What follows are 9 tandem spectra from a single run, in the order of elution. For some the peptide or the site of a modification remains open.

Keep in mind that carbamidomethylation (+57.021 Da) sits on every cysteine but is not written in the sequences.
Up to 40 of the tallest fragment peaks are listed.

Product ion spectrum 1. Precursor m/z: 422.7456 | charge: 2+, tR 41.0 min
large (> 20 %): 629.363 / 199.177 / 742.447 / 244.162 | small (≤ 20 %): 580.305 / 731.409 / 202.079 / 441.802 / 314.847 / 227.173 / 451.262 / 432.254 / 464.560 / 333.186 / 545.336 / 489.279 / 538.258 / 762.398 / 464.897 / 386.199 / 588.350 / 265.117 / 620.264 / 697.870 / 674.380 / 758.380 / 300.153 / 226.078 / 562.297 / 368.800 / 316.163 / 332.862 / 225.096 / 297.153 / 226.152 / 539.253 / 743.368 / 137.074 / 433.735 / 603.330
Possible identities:
  LGELVGTR	90%
Modifications: none
Calculated monoisotopic mass: 843.4814 Da
Matched intensity: 11%
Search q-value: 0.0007
Order not shown by the fragments: G6-R8
Ion assignments:
y7	731.409
y4	432.254
y3	333.186
y5	545.336
y6	674.380
b3	300.153
y3-NH3	316.163

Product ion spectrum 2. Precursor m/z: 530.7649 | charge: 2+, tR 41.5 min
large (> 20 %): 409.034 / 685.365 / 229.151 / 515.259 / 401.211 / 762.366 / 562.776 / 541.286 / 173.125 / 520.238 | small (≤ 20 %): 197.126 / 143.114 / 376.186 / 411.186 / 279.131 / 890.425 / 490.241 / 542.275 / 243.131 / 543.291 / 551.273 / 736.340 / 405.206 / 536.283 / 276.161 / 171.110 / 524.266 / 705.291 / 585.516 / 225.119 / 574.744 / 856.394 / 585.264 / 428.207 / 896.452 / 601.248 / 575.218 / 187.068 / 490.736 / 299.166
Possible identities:
  GLQELDETR	99%
Modifications: none
Calculated monoisotopic mass: 1059.5197 Da
Matched intensity: 25%
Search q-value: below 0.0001
Order not shown by the fragments: G1-L2, T8-R9
Ion assignments:
y6	762.366
b5	541.286
y4	520.238
a2	143.114
b4-NH3	411.186
y7	890.425
y3	405.206
y2	276.161
b2	171.110
b5-NH3	524.266
b4	428.207
b3	299.166

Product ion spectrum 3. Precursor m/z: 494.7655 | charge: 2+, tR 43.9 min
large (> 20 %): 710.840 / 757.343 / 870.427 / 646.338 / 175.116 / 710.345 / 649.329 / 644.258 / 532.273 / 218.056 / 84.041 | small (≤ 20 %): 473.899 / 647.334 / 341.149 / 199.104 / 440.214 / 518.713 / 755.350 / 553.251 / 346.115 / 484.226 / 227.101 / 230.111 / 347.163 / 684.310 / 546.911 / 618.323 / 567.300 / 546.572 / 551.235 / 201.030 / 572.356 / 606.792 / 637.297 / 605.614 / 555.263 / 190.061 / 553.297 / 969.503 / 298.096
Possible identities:
  TGALPGMVSR	90%
Modifications: none
Calculated monoisotopic mass: 987.5172 Da
Matched intensity: 12%
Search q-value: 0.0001
Order not shown by the fragments: T1-A3, P5-S9
Ion assignments:
y6	646.338
y1	175.116
b3	230.111

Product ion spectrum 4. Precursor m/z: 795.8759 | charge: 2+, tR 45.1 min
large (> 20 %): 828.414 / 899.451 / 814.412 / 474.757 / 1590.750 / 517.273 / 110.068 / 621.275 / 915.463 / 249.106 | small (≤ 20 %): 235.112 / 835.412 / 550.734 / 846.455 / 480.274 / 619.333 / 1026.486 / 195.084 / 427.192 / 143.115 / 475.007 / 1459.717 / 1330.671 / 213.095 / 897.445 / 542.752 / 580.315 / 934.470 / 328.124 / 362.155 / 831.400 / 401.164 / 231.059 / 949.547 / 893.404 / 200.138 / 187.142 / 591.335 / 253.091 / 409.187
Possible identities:
  MEDEKDWNPVVTK	60%
  other	40%
Ion assignments:
precursor	1590.750
y12	1459.717
y11	1330.671

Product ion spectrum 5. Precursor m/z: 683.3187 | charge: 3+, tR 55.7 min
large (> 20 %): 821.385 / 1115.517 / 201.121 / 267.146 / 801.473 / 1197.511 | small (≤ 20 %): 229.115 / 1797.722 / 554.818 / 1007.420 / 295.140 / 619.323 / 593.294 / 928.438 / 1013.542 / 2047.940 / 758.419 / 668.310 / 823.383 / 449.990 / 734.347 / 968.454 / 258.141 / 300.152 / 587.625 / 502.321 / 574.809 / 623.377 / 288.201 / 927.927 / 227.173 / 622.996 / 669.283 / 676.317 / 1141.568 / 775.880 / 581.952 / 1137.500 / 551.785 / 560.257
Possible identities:
  NDLHSTIFIPNYDDGNGR	60%
  other	40%
Ion assignments:
y9	1007.420
b8	928.438
precursor	2047.940
b6	668.310
b14++	823.383
y14-H2O++	775.880

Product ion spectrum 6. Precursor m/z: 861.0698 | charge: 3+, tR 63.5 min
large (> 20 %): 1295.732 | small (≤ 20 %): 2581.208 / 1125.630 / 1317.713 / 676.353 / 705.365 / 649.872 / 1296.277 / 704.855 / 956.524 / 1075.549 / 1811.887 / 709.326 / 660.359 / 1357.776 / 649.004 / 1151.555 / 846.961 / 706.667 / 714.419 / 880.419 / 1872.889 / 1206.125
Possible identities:
  NTHVYPFDEVVEGGNTLGAGDSFR	60%
  other	40%
Ion assignments:
precursor	2581.208
y7	709.326
y12	1151.555
b17	1872.889

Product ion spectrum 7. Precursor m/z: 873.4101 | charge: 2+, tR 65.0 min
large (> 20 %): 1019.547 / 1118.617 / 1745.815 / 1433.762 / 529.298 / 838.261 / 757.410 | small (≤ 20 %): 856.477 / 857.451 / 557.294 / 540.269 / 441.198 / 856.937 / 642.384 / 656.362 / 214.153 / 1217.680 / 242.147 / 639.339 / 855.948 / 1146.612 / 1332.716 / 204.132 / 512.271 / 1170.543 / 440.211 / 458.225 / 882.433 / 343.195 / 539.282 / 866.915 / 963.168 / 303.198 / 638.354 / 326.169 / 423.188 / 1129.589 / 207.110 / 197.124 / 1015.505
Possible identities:
  GTGVNFYDGMSDELLK	60%
  other	40%
Ion assignments:
precursor	1745.815
y10	1170.543

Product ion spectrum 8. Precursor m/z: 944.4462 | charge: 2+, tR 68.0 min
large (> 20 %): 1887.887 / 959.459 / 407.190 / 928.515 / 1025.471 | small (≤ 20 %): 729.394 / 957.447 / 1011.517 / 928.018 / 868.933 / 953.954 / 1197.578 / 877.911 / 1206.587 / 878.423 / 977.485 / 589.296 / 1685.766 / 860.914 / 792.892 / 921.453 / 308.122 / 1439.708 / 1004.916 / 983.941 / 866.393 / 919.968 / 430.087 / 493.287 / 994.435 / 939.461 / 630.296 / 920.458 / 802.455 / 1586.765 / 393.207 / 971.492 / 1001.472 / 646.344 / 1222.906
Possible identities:
  DAFYTMEDIGVLQTER	60%
  other	40%
Ion assignments:
precursor	1887.887
y15-H2O++	877.911
y15-NH3++	878.423
y7	802.455
y5	646.344

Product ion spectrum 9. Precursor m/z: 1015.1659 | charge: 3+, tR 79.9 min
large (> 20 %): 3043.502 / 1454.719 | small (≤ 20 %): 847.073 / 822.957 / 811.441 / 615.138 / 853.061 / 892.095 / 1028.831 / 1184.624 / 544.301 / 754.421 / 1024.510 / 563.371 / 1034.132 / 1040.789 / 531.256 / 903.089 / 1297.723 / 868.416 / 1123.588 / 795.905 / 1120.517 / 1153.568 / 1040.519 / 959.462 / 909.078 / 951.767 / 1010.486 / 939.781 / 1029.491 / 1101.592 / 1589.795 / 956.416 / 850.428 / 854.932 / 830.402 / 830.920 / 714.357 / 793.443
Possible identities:
  DIGGQGLLTTDIQNYPGFESISGFDLASK	60%
  other	40%
Ion assignments:
precursor	3043.502
y14	1454.719
b12	1184.624
b8	754.421
y11	1153.568
b15	1589.795

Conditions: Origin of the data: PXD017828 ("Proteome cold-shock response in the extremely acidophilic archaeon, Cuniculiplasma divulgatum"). Sampled organism(s): Cuniculiplasma divulgatum. Conditions of this sample: strain: S5 (JCM 30642T); material: cells; medium: modified DSMZ medium 88. Enzyme: trypsin.